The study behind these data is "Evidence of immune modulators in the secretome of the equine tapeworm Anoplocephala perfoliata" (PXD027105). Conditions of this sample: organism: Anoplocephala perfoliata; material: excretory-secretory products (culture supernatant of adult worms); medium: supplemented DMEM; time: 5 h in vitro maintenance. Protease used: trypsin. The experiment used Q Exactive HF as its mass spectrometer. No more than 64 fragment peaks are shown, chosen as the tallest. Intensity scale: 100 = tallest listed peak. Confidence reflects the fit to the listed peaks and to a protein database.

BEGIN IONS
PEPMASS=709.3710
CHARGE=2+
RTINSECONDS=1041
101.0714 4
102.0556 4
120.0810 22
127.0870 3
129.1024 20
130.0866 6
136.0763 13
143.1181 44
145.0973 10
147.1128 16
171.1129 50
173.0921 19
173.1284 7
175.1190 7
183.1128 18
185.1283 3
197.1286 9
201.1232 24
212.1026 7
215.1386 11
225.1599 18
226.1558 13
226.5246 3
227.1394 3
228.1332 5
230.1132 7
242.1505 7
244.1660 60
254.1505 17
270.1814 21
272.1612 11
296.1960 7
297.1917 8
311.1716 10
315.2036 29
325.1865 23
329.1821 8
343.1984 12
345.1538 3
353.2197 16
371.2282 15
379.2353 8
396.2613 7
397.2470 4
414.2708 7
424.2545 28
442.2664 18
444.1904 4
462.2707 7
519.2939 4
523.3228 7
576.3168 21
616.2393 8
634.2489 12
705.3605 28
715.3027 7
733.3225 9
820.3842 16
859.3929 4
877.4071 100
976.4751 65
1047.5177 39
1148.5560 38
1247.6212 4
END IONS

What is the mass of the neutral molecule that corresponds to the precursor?
(m/z − 1.00728) × 2 = 1416.727 Da.

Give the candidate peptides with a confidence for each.
GLVTAVGDEGGFAPK (prob. 99%)

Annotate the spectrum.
{"877.4071": "y9", "976.4751": "y10", "244.1660": "y2", "171.1129": "b2", "143.1181": "a2", "1047.5177": "y11", "1148.5560": "y12", "315.2036": "y3", "705.3605": "y7", "424.2545": "b5-H2O", "201.1232": "internal VT", "120.0810": "imm F", "576.3168": "y6", "270.1814": "b3", "129.1024": "y1-H2O", "173.0921": "internal TA", "442.2664": "b5", "183.1128": "internal VT-H2O", "254.1505": "internal VTA-H2O", "147.1128": "y1", "353.2197": "b4-H2O", "820.3842": "y8", "371.2282": "b4", "226.1558": "y2-H2O", "272.1612": "internal VTA", "145.0973": "internal TA-CO", "297.1917": "y3-H2O", "329.1821": "internal TAVG", "414.2708": "a5", "462.2707": "y4", "523.3228": "b6-H2O", "173.1284": "internal VT-CO", "130.0866": "y1-NH3", "228.1332": "internal AVG", "519.2939": "y5", "102.0556": "imm E", "859.3929": "y9-H2O", "1247.6212": "y13", "227.1394": "y2-NH3"}